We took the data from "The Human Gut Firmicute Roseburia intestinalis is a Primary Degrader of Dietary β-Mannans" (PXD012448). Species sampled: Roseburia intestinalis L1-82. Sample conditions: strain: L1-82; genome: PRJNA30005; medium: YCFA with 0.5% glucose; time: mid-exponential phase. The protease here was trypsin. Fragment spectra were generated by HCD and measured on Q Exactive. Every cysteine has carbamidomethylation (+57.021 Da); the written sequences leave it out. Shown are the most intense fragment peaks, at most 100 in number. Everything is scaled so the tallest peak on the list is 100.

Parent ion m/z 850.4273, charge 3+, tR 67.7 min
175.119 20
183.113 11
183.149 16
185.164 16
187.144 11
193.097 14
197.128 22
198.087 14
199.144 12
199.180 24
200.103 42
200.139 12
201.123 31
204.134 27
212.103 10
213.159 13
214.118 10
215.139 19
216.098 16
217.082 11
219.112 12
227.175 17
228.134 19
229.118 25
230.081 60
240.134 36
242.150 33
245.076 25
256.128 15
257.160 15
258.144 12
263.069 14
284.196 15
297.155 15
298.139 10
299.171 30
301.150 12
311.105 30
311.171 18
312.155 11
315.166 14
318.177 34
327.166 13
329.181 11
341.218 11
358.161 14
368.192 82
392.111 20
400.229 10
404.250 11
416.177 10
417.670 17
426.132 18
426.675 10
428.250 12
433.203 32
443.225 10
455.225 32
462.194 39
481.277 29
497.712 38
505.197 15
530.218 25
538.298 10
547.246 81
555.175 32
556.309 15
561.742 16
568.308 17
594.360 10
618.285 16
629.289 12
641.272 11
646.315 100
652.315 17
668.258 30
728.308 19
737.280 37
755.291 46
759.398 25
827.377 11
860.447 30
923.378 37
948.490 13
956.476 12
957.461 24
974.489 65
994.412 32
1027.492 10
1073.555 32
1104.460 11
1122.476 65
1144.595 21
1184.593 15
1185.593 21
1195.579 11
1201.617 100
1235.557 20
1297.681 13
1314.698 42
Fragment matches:
- 204.134: y2 +GK
- 318.177: y3 +N
- 433.203: y4 +D
- 547.246: y5 +N
- 646.315: y6 +V
- 759.398: y7 +I
- 860.447: y8 +T
- 974.489: y9 +N
- 1073.555: y10 +V
- 1144.595: y11 +A
- 1201.617: y12 +G
- 1314.698: y13 +I
- 311.105: b2 +YM[+15.9949]
- 426.132: b3 +D
- 555.175: b4 +E
- 668.258: b5 +L
- 755.291: b6 +S
- 923.378: b8 +PA
- 994.412: b9 +A
- 1122.476: b10 +Q
- 1235.557: b11 +I
- 301.150: y3-NH3
- 416.177: y4-NH3
- 530.218: y5-NH3
- 629.289: y6-NH3
- 956.476: y9-H2O
- 957.461: y9-NH3
- 1184.593: y12-NH3
- 1297.681: y13-NH3
- 737.280: b6-H2O
- 1104.460: b10-H2O
- 183.113: LS-H2O internal
- 185.164: IV-CO internal
- 187.144: TI-CO internal
- 197.128: TI-H2O internal
- 198.087: NT-H2O internal
- 199.180: II-CO internal
- 200.103: AQ internal
- 201.123: LS internal
- 213.159: IV internal
- 214.118: VN internal
- 215.139: TI internal
- 216.098: NT internal
- 217.082: DE-CO internal
- 227.175: II internal
- 228.134: GAV internal
- 240.134: PAA internal
- 242.150: QI internal
- 245.076: DE internal
- 256.128: SPA internal
- 263.069: M[+15.9949]D internal
- 284.196: IIG internal
- 297.155: VNT-H2O internal
- 311.171: NTI-H2O internal
- 315.166: VNT internal
- 327.166: SPAA internal
- 329.181: NTI internal
- 341.218: IGAV internal
- 358.161: DEL internal
- 368.192: PAAQ internal
- 392.111: M[+15.9949]DE internal
- 428.250: VNTI internal
- 481.277: PAAQI internal
- 505.197: M[+15.9949]DEL internal
- 594.360: PAAQII internal
- 1185.593: y12-NH3+i
Peptide call: YM[+15.9949]DELSPAAQIIGAVNTIVNDNGK
Est. probability: 0.99
Elemental formula: C109H177N29O39S
Calculated monoisotopic mass: 2548.2479 Da
Explained intensity: 75%
Bonds covered: 20 of 23
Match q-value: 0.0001
Observed mass: 2548.260 Da
Order taken from the database: Y1-M2, P7-A8, G23-K24